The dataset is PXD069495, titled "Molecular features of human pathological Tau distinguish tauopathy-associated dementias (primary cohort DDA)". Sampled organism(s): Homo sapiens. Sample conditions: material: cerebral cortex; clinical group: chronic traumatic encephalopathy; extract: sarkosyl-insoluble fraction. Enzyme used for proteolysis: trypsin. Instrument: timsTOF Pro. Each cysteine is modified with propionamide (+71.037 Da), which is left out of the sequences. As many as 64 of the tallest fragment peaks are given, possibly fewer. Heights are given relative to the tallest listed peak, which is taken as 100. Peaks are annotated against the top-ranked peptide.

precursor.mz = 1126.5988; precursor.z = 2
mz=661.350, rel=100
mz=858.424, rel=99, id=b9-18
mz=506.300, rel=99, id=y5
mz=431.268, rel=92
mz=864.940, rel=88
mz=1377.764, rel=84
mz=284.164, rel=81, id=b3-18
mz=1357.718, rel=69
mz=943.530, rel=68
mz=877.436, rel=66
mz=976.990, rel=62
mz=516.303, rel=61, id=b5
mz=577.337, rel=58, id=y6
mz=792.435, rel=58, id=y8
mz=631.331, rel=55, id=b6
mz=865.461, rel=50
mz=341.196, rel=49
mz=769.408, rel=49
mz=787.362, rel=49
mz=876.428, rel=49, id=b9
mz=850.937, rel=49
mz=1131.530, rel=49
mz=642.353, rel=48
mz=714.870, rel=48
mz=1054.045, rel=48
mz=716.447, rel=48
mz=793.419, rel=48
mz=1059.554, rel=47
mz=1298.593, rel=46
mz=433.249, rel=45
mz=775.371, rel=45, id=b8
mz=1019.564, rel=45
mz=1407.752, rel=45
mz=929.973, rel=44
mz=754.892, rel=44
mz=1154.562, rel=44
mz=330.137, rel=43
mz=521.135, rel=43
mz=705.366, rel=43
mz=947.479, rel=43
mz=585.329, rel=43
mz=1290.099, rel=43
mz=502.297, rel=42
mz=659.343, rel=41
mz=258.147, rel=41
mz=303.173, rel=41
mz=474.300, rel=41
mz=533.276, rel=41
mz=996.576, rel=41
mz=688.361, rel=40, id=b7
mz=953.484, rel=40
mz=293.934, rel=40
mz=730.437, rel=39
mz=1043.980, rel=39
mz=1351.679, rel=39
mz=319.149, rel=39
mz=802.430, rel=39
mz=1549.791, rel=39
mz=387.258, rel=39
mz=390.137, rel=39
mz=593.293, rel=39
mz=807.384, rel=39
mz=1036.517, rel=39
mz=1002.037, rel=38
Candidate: STLITDGSTPINLFNTAFGLLG
Match confidence: 90%
Modifications: none
Calculated monoisotopic mass: 2251.1736 Da
Error: +4.2 ppm
Bonds covered: 8 of 21
Protein match: Major vault protein (MVP, Q14764)
Position in protein: 829-850
Organism: Homo sapiens
Precursor neutral mass: 2251.183 Da
Termini: one end was not made by the enzyme
Stretches of unproven order: S1-T5, P10-F14, N15-T16, F18-G22